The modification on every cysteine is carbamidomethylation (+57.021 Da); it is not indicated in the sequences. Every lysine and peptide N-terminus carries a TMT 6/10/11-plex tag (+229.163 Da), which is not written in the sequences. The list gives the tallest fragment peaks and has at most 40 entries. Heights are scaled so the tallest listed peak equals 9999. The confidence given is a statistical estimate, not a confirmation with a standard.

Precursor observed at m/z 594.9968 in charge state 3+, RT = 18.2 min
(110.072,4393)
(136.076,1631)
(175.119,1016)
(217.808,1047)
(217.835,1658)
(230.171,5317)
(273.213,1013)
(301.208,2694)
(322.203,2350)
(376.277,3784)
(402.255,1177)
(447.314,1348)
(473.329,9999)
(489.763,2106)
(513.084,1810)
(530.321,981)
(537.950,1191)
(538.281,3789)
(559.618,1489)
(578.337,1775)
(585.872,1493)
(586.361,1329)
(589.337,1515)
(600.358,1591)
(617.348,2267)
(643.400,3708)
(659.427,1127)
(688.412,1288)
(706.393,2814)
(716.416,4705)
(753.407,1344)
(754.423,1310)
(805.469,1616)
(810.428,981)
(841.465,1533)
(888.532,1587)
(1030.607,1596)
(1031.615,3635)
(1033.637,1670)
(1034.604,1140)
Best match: ELQPGSHVQSDK
How sure: firm, 99%
Mods: only the fixed ones
Formula: C71[13C]8H129N19[15N]2O25
Theoretical neutral mass: 1781.9678 Da
Precursor error: +0.5 ppm
Explained intensity: 30%
Backbone bonds with an ion: 7 of 11
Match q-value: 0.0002
Peak identities: 230.17 (whole tag), 110.07 (immonium H), 376.28 (y1), 706.39 (y4), 489.76 (b7++), 578.34 (y3), 805.47 (y5), 600.36 (b3), 841.47 (b6), 754.42 (b5)
Looks chimeric with: ATQSVPK, charge 2, m/z 594.87; its peaks: 402.26 (b2), 473.33 (y2), 617.35 (b4), 659.43 (y4), 716.42 (b5), 888.53 (y6)

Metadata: Source organism: Rattus norvegicus. Conditions of this sample: material: adenohypophysis; multiplexed conditions: negative control and GnRH (gonadorelin) treated. Protein cleavage by trypsin. How were the spectra acquired? On Q Exactive HF, using HCD.